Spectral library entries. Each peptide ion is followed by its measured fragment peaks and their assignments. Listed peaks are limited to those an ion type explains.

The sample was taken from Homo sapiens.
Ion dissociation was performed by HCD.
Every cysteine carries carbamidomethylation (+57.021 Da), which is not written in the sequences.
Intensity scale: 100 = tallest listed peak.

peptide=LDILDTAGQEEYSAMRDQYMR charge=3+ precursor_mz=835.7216
BEGIN PEAKS
(175.119,25) y1
(199.072,7) internal DT-18
(201.124,40) a2
(217.082,10) internal DT
(229.119,52) b2
(312.155,11) internal LDT-18
(314.208,7) a3
(330.167,16) internal LDT
(342.203,53) b3
(457.233,7) internal DILD
(580.262,7) y4-17
(597.282,42) y4
(660.795,8) y10^2
(712.311,7) y5
(725.318,10) y11^2
(789.842,9) y12^2
(853.864,8) y13^2
(882.381,50) y14^2
(917.900,39) y15^2
(959.918,7) y16-17^2
(968.424,63) y16^2
(1016.939,11) y17-18^2
(1017.430,19) y17-17^2
(1025.940,70) y17^2
(1026.438,100) y17^2 M+1
(1073.475,7) y18-18^2
(1082.482,57) y18^2
(1139.018,10) y19^2
(1196.523,16) y20^2
(1303.574,7) y10-17
(1432.601,7) y11-17
END PEAKS
Estimated confidence: 0.99

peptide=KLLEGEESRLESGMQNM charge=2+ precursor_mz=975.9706
BEGIN PEAKS
(214.191,13) a2
(224.176,20) b2-18
(242.186,21) b2
(243.109,15) internal QN
(243.134,16) internal LE
(247.075,17) y2-17
(264.101,27) y2
(327.277,14) a3
(337.259,25) b3-18
(355.270,27) b3
(374.151,25) y3-18
(375.135,18) y3-17
(392.160,17) y3
(484.313,22) b4
(670.377,8) b6
(780.395,18) b14^2
(799.413,14) b7
(835.403,18) b15-18^2
(844.416,34) b15^2
(901.444,33) b16^2
(966.975,23) precursor-18^2
(967.474,40) precursor-18^2 M+1
(1042.550,20) b9
(1152.511,45) y10
(1155.619,17) b10
(1256.687,7) a11
(1281.558,33) y11
(1284.674,44) b11
(1371.711,14) b12
(1410.593,20) y12
(1428.722,19) b13
(1450.601,18) y13-17
(1467.620,100) y13
(1531.787,17) a14
(1559.796,37) b14
(1579.646,17) y14-17
(1596.665,77) y14
(1687.847,15) b15
(1709.755,91) y15
(1822.821,35) y16
END PEAKS
Estimated confidence: 0.99

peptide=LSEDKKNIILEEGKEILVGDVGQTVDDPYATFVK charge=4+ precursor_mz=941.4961
BEGIN PEAKS
(272.123,6) internal VGD
(285.155,4) internal VGQ
(316.149,3) internal TVD
(332.157,7) internal PYA
(393.249,15) y3
(413.234,4) y7^2
(445.195,4) b4
(494.298,23) y4
(565.334,12) y5
(642.359,6) b11^2
(679.340,4) internal PYATFV
(683.341,8) y12-18^2
(701.378,4) b6
(728.391,5) y6
(742.075,13) b20^3
(799.430,4) b14^2
(807.435,5) y7-18
(825.448,100) y7
(863.965,5) b15^2
(920.504,20) b16^2
(928.514,14) b8
(977.050,20) b17^2
(1026.584,23) b18^2
(1041.591,24) b9
(1055.500,70) y9
(1112.616,36) b20^2
(1154.557,51) y10
(1162.135,21) b21^2
(1255.614,41) y11
(1440.687,17) y13
END PEAKS
Estimated confidence: 0.99

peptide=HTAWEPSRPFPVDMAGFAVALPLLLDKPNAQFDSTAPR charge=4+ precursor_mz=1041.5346
BEGIN PEAKS
(110.072,52) immonium H
(120.081,17) immonium F
(183.149,26) internal LP-28
(211.144,39) internal LP
(221.103,8) b2-18
(239.114,76) b2
(244.129,8) internal DK
(255.145,10) y2-17
(272.172,14) y2
(276.134,6) internal QF
(292.140,7) b3-18
(310.151,10) b3
(312.155,8) internal PVD
(324.228,41) internal LPL
(343.208,8) y3
(437.313,13) internal LPLL
(496.229,9) b4
(531.288,84) y5
(552.339,33) internal PLLLD
(602.290,7) y11^2
(607.262,14) b5-18
(625.273,19) b5
(646.315,8) y6
(666.338,28) y12^2
(680.436,15) internal PLLLDK
(751.862,12) b13-18^2
(760.867,9) b13^2
(793.386,10) y7
(861.907,7) b15^2
(881.413,13) b16-18^2
(890.418,18) b16^2
(921.442,8) y8
(942.004,36) y17^2
(954.947,8) b17-18^2
(963.952,13) b17^2
(990.465,14) b18-18^2
(998.547,7) y18^2
(999.468,25) b18^2
(1034.065,7) y19^2
(1049.007,10) b19^2
(1075.518,10) b20-18^2
(1084.521,16) b20^2
(1106.524,6) y10
(1132.061,7) b21-18^2
(1141.065,7) b21^2
(1203.576,100) y11
(1331.670,20) y12
(1446.700,15) y13
(1559.782,9) y14
(1883.007,14) y17
END PEAKS
Estimated confidence: 0.99

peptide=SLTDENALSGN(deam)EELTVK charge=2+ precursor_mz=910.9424
BEGIN PEAKS
(129.102,10) y1-18
(130.087,10) y1-17
(147.113,20) y1
(173.128,70) a2
(201.123,54) b2
(217.082,22) internal TD
(244.093,10) internal EN
(245.077,11) internal DE
(246.181,13) y2
(284.161,9) b3-18
(302.171,10) b3
(315.130,12) internal ENA
(346.124,18) internal TDE
(347.229,42) y3
(359.119,14) internal DEN
(374.122,8) internal N(deam)EE
(399.189,9) b4-18
(417.197,11) b4
(430.156,15) internal DENA
(460.169,8) internal TDEN
(460.312,26) y4
(528.229,10) b5-18
(546.241,11) b5
(589.355,24) y5
(643.256,10) b6-17
(713.309,16) b7-18
(714.296,15) b7-17
(718.398,35) y6
(731.320,24) b7
(833.426,18) y7
(890.447,52) y8
(977.478,100) y9
(1090.562,54) y10
(1161.598,26) y11
(1275.641,25) y12
END PEAKS
Estimated confidence: 0.99

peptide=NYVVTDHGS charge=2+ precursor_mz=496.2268
BEGIN PEAKS
(72.081,41) immonium V
(87.055,7) a1
(88.040,13) y1-18
(110.071,48) immonium H
(136.076,70) immonium Y
(250.118,100) a2
(278.114,23) b2
(300.131,34) y3
(377.181,11) b3
(415.157,8) y4
(516.205,29) y5
(615.274,39) y6
(714.342,26) y7
END PEAKS
Estimated confidence: 0.99